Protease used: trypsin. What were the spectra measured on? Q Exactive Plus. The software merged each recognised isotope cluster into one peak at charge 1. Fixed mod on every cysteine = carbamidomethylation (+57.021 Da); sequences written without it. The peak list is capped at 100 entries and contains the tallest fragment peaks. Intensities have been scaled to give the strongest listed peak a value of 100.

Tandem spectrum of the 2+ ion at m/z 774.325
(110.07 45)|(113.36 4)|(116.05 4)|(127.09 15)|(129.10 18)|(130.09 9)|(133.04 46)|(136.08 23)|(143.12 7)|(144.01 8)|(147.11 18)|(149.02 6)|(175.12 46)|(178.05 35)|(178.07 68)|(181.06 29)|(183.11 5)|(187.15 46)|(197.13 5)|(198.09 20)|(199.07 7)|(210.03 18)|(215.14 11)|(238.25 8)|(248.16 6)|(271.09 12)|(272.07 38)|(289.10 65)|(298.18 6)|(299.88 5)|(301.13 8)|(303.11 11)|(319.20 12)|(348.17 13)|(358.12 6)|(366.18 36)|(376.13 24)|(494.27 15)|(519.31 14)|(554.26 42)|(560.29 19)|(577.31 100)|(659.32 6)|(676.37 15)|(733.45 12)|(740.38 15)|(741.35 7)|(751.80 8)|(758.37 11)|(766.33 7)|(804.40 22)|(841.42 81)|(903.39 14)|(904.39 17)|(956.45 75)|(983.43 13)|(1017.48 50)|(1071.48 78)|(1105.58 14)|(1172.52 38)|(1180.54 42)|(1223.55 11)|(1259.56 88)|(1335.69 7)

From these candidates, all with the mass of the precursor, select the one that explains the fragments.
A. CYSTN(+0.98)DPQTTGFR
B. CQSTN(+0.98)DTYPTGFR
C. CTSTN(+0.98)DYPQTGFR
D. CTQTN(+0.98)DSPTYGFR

B

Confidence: 0.99
Ions assigned:
mz,ion
133.04,a1
136.08,Imm-Y
175.12,y1
271.09,b2-H2O
272.07,b2-NH3
289.10,b2
358.12,b3-H2O
376.13,b3
560.29,y5-NH3
577.31,y5
740.38,y6
841.42,y7
956.45,y8
1071.48,y9
1172.52,y10
1259.56,y11